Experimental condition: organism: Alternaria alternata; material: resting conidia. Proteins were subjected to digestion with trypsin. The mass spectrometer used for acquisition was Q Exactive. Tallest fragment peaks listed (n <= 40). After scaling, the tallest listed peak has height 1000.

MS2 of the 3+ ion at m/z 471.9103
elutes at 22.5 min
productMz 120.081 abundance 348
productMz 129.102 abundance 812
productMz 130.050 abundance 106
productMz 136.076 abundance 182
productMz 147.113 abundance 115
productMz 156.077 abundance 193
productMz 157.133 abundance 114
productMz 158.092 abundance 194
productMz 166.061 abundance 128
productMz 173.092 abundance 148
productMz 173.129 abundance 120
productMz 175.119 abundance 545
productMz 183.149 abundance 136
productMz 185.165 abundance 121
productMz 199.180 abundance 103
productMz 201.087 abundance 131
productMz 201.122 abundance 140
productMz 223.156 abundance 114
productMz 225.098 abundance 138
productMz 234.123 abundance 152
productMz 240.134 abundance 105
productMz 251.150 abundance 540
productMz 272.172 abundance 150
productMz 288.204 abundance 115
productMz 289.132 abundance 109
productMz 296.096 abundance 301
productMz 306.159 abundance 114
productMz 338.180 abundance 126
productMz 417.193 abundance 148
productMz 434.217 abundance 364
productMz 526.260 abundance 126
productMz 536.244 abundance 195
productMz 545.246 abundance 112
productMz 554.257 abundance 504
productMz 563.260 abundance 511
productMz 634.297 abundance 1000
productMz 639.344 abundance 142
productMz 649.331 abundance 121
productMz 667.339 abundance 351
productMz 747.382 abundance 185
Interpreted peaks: 158.09 (y1-NH3), 173.09 (internal-AE-CO), 175.12 (y1), 201.09 (internal-AE), 223.16 (a2), 225.10 (internal-HS), 251.15 (b2), 289.13 (y2-NH3), 306.16 (y2), 338.18 (b3), 417.19 (y3-NH3), 434.22 (y3), 526.26 (a5), 536.24 (b5-H2O), 545.25 (y4-H2O), 554.26 (b5), 563.26 (y4), 634.30 (y5), 639.34 (a6), 649.33 (b6-H2O), 667.34 (b6), 747.38 (y6)
Sequences that fit: {"IHSSELLAEQMR": "firm"}
Modifications: none | Chemical formula: C59H100N18O20S | Monoisotopic mass: 1412.7082 Da | Cleavages seen: 9 of 11 | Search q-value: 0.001 | Protein: aspartate--tRNA ligase (AA0117_g1873, A0A177E1V3) | Order not shown by the fragments: I1-H2, S4-E5